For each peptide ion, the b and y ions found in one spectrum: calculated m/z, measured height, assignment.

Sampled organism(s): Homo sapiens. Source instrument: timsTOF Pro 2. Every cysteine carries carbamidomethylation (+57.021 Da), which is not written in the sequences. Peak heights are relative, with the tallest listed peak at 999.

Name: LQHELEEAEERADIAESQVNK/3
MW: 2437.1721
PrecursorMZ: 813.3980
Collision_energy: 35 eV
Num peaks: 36
242.150 265 b(2)
261.156 423 y(2)
360.224 430 y(3)
379.209 417 b(3)
488.283 278 y(4)
508.251 999 b(4)
540.254 139 b(9)²⁺
575.315 370 y(5)
615.826 516 y(11)²⁺
621.336 73 b(5)
680.347 496 y(12)²⁺
682.826 284 b(11)²⁺
704.357 364 y(6)
744.868 291 y(13)²⁺
750.378 344 b(6)
775.394 159 y(7)
775.858 258 b(13)²⁺
780.387 331 y(14)²⁺
832.400 278 b(14)²⁺
844.908 179 y(15)²⁺
867.918 390 b(15)²⁺
879.421 212 b(7)
888.479 139 y(8)
909.429 880 y(16)²⁺
932.440 635 b(16)²⁺
950.458 232 b(8)
965.971 787 y(17)²⁺
975.956 304 b(17)²⁺
1030.493 589 y(18)²⁺
1039.985 284 b(18)²⁺
1074.543 66 y(10)
1079.500 165 b(9)
1089.519 225 b(19)²⁺
1099.022 463 y(19)²⁺
1146.541 318 b(20)²⁺
1208.543 304 b(10)

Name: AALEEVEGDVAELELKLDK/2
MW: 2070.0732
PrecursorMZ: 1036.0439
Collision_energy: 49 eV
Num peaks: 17
256.166 213 b(3)
375.224 128 y(3)
503.319 138 y(4)
514.251 234 b(5)
613.319 128 b(6)
616.403 531 y(5)
742.362 213 b(7)
745.445 999 y(6)
858.529 351 y(7)
914.410 117 b(9)
987.572 446 y(8)
1013.479 138 b(10)
1058.609 489 y(9)
1157.678 255 y(10)
1272.705 117 y(11)
1329.726 276 y(12)
1458.769 276 y(13)

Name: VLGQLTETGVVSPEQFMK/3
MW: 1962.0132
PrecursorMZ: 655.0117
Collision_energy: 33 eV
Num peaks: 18
270.181 933 b(3)
278.153 263 y(2)
390.191 579 y(6)²⁺
398.240 342 b(4)
425.222 605 y(3)
433.707 565 y(7)²⁺
511.324 605 b(5)
553.280 999 y(4)
612.372 500 b(6)
779.376 131 y(6)
783.398 368 y(14)²⁺
847.427 315 y(15)²⁺
866.408 526 y(7)
899.483 710 b(9)
965.476 434 y(8)
998.552 158 b(10)
1064.544 184 y(9)
1121.566 802 y(10)

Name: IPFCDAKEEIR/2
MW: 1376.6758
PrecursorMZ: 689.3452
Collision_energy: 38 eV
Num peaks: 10
288.203 412 y(2)
417.246 936 y(3)
546.288 380 y(4)
633.270 159 b(5)
674.383 904 y(5)
745.420 460 y(6)
860.447 523 y(7)
1020.478 999 y(8)
1167.546 698 y(9)
1264.599 809 y(10)

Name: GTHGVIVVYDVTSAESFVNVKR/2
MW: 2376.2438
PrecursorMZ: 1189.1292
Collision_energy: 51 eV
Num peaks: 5
353.157 400 b(4)
565.309 285 b(6)
849.494 714 y(7)
926.509 999 b(9)
1614.812 314 y(14)